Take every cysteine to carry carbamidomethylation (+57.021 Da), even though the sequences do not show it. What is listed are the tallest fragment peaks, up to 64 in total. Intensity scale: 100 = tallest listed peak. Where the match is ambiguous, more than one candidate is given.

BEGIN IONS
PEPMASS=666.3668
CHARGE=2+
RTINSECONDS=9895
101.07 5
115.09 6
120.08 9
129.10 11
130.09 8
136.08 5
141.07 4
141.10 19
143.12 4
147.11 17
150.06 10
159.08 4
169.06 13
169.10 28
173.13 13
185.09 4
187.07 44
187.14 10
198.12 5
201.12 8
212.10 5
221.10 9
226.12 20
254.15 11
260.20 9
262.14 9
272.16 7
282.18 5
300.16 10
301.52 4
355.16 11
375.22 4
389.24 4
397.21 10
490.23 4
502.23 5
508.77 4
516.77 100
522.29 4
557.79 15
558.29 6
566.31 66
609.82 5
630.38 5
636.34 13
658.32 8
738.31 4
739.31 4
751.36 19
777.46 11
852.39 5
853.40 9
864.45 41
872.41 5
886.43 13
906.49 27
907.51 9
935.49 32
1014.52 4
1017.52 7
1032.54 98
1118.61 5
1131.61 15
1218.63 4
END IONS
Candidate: ISPQEFIQELK
Conf.: 99%
Bonds covered: 7 of 10; Observed mass: 1330.719 Da
Fragment assignments:
566.31: y9^2
906.49: y7
147.11: y1
1131.61: y9
557.79: y9-NH3^2
173.13: a2
777.46: y6
355.16: int(PQE)
129.10: y1-H2O
120.08: Imm-F
260.20: y2
201.12: b2
130.09: y1-NH3
1017.52: y8-NH3
101.07: Imm-Q
609.82: y10^2
502.23: int(PQEF)
1218.63: y10
389.24: y3
508.77: y8-H2O^2
Apparently also in the isolation window: EGIPALDNFLDK (2+), giving b2 187.07, y2 262.14, b3 300.16, y3 375.22, b4 397.21, y4 522.29, y5 636.34, y6 751.36, y7 864.45, y8 935.49, y9 1032.54

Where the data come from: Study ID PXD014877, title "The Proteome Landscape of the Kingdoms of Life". Recorded for this sample: organism: Gallus gallus; fraction: high-pH fraction 7. Enzyme used for proteolysis: trypsin. How were the spectra acquired? On Q Exactive, using HCD.